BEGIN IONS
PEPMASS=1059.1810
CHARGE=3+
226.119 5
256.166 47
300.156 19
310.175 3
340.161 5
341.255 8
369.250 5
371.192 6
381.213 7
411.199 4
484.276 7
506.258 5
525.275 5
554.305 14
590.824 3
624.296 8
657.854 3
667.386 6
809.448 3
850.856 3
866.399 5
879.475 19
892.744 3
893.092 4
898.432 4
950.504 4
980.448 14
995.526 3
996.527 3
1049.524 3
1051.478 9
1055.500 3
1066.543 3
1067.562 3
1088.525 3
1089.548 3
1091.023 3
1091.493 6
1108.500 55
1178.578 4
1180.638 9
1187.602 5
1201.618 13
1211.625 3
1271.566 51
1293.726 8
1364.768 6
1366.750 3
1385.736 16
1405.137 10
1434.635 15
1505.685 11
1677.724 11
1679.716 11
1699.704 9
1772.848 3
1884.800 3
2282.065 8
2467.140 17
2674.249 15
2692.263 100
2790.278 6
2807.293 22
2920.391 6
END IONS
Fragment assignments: -
Plausible peptides: no reliable match

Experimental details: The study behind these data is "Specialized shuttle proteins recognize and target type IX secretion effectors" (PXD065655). The sample was prepared from Flavobacterium johnsoniae. Experimental condition: strain: CJ1827 (streptomycin-resistant derivative of ATCC 17061); material: cell lysate; medium: Casitone Yeast Extract (CYE); extract: anti-GFP co-immunoprecipitation after DSSO cross-linking. For digestion, trypsin was used. MS instrument: Q Exactive Plus. Where isotope peaks gave a fragment's charge, it was converted to its singly charged m/z.